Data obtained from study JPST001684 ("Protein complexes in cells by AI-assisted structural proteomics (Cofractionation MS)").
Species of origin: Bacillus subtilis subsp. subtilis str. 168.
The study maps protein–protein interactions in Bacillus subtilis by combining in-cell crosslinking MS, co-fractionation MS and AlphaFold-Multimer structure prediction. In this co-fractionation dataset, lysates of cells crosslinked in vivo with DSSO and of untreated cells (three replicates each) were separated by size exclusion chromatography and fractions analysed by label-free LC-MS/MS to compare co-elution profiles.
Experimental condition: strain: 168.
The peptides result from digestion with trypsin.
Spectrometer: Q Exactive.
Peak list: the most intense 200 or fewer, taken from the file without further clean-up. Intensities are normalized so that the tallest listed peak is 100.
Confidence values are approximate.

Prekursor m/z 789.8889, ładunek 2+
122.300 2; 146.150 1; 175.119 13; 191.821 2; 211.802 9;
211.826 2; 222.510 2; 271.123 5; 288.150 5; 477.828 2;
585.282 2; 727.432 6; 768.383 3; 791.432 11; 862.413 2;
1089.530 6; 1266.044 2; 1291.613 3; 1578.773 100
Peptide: MRTTPMANASTIER [toss-up, 60%] / something else [toss-up, 40%]
Measured neutral mass: 1577.763 Da
Fragment assignments: 175.12 y1, 271.12 b2-NH3, 288.15 b2, 1089.53 y10, 1291.61 y12, 1578.77 p